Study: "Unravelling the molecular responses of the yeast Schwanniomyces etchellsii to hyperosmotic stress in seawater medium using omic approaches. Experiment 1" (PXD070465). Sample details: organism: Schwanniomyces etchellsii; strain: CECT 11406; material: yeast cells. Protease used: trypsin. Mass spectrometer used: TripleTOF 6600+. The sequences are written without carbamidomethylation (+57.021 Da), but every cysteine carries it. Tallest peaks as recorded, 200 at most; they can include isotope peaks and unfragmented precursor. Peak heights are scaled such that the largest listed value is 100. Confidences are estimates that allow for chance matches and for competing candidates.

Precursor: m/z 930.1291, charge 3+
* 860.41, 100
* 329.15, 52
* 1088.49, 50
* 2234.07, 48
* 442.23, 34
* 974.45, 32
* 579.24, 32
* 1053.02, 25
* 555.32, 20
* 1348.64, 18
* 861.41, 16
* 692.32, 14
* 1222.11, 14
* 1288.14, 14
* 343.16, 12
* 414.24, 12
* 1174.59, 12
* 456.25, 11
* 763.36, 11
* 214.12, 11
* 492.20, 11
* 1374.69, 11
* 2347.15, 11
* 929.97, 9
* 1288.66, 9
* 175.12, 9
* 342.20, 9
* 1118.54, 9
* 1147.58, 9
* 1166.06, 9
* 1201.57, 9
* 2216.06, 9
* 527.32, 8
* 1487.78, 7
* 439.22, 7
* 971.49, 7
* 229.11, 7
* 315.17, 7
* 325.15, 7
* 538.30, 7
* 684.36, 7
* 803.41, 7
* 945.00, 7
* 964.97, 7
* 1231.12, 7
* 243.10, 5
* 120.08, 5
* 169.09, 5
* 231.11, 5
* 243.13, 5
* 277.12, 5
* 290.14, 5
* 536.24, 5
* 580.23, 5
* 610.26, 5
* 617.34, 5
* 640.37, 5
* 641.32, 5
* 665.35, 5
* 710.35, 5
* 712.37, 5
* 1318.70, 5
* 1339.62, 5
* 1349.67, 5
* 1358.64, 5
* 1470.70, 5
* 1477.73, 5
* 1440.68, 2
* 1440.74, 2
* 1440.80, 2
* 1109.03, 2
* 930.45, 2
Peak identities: y1 175.12 | y2 290.14 | y4 492.20 | y5 579.24 | y6 692.32 | y7 763.36 | y8 860.41 | y9 974.45 | y10 1088.49 | y11 1201.57 | y12 1348.64 | y17++ 945.00 | y19++ 1053.02 | y20 2234.07 | y21 2347.15 | y23++ 1288.14 | b2 214.12 | b3 329.15 | b4 442.23 | b5 555.32 | b6 684.36 | b13 1440.74 | b17++ 964.97 | y10-NH3++ 536.24 | y20-H2O 2216.06 | y20-NH3++ 1109.03 | y22-NH3++ 1222.11 | b13-NH3++ 712.37 | a4 414.24 | internal NDL 343.16 | internal NDLI 456.25 | y8 isotope 861.41
Top candidate: VNDLIETDAKVNQFLNNPALSSDDR
Probability correct: 99%
Elemental formula: C118H190N34O44 | Calculated mass: 2787.3675 Da | Neutral mass: 2787.365 Da | Stretches of unproven order: V1-N2, T7-D8, A9-Q13, S22-D23